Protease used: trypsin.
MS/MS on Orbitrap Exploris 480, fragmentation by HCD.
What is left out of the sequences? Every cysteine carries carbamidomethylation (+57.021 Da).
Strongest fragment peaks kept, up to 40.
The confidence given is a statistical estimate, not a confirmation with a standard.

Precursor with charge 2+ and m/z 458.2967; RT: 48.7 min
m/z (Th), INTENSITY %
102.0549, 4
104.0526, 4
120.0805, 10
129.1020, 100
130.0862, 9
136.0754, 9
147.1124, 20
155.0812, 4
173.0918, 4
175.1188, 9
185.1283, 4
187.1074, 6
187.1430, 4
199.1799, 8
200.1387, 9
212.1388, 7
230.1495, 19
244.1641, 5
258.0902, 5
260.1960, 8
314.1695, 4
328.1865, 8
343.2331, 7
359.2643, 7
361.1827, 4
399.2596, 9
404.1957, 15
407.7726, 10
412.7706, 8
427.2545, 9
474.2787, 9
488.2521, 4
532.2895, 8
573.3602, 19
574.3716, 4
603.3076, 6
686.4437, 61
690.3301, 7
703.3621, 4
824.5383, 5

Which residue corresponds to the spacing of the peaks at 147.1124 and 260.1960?
The match is leucine or isoleucine (L/I): gap 113.0836, residue mass 113.0841.

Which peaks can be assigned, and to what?
147.1124,y1 +K
260.1960,y2 +L
359.2643,y3 +V
573.3602,y5 +VD
686.4437,y6 +I
407.7726,y7²⁺ +K
230.1495,b2 +TK
343.2331,b3 +I
129.1020,y1-H2O
130.0862,y1-NH3
399.2596,y7-NH3²⁺
212.1388,b2-H2O
314.1695,int(VDV)
328.1865,int(IVD)
427.2545,int(IVDV)

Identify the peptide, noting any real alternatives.
TKIVDVLK (firm, 99%)

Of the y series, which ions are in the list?
y1, y2, y3, y5, y6 and y7.